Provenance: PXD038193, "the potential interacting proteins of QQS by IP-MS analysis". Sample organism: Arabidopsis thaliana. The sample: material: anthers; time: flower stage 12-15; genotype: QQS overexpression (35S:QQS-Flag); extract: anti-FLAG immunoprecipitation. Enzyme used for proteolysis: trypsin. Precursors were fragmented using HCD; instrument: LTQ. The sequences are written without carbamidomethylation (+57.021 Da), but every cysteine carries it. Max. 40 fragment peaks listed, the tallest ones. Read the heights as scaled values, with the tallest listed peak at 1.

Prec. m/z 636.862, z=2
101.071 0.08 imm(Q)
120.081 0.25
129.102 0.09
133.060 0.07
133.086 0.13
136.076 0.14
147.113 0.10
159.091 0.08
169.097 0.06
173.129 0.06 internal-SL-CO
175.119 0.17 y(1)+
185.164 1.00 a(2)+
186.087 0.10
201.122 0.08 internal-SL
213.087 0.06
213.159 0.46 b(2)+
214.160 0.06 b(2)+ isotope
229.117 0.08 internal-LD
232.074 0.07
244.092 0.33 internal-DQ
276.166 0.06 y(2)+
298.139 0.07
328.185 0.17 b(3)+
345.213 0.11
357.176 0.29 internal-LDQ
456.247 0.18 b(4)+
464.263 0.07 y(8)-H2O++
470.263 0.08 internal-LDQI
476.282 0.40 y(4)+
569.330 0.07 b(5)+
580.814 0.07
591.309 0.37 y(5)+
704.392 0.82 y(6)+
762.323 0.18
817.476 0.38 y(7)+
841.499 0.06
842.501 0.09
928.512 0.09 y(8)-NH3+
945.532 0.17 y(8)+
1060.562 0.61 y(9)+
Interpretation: VLDQIIDSLTR (0.99)
Modifications: none
Elemental formula: C55H97N15O19
Calculated monoisotopic mass: 1271.7085 Da
Intensity explained: 78%
Measured neutral mass: 1271.709 Da
Residues the ladder does not order: V1-L2, S8-L9